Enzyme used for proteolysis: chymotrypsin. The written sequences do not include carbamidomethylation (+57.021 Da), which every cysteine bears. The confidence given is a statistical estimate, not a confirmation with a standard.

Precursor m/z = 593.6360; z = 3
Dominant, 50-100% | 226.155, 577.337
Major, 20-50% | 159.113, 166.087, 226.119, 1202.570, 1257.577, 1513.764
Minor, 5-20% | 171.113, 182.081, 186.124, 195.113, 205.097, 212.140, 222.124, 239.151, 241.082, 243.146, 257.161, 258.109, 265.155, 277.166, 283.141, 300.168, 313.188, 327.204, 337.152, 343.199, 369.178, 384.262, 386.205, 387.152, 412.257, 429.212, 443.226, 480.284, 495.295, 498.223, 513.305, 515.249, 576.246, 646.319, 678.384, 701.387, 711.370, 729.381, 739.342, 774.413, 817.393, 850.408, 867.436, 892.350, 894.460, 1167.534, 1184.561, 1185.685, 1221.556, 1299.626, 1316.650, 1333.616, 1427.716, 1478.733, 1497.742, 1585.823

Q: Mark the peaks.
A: y1 +F at 166.087, y2 +V at 265.155, y4 +KS at 480.284, y5 +P at 577.337, y6 +T at 678.384, y8 +SE at 894.460, b2 +KQ at 257.161, b3 +E at 386.205, b4 +E at 515.249, b7^2 +NKQ at 443.226, b10 +SET at 1202.570, b11 +P at 1299.626, b12 +K at 1427.716, y14-17^2 at 817.393, b2-18 at 239.151, b3-17 at 369.178, b4-17 at 498.223, b7-18 at 867.436, b10-18 at 1184.561, internal PKS at 313.188, internal TPK at 327.204, internal QEE at 387.152, internal PKSV at 412.257

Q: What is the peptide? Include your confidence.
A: KQEENKQSETPKSVF - secure

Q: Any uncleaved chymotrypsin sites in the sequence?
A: Missed cleavages: none.